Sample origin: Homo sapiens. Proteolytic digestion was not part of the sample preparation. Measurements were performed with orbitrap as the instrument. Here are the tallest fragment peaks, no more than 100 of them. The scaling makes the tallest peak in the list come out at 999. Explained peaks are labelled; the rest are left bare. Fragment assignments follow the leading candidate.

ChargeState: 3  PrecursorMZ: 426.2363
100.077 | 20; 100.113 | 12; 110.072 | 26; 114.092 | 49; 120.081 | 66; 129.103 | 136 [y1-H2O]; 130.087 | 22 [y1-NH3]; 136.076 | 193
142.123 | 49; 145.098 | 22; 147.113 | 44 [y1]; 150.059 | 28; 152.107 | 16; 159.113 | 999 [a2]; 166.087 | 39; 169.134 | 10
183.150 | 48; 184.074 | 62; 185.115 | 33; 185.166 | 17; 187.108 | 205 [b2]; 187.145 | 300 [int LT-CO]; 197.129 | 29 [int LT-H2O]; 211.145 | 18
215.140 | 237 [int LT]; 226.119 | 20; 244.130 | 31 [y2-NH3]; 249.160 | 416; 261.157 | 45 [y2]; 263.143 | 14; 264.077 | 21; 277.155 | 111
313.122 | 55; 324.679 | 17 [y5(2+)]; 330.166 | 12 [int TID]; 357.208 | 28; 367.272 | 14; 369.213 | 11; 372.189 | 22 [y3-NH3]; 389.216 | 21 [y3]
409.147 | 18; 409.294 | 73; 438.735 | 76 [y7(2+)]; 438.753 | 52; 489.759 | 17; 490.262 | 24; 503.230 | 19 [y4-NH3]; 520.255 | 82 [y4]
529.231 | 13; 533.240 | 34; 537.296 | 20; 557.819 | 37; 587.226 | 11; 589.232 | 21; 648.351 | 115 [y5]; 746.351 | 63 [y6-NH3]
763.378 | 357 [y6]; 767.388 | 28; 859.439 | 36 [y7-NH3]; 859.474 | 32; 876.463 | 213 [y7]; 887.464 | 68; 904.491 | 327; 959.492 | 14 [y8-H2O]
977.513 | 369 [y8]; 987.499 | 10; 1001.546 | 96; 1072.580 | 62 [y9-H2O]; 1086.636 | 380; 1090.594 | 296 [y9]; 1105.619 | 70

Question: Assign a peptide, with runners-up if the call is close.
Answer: SVLTIDKMQNK
Probability correct: 99%

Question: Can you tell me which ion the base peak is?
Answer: m/z 159.113 is labelled a2, which refers to the first 2 residues (SV), charge 1+, minus CO.

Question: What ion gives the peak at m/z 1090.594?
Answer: The peak at m/z 1090.594 is the ion y9, which here means the last 9 residues (LTIDKMQNK), charge 1+.

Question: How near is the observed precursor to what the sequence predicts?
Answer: Using the theoretical m/z of 426.2358, one obtains an error of +1.1 ppm.

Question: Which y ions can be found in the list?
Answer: y1, y2, y3, y4, y5, y6, y7, y8 and y9.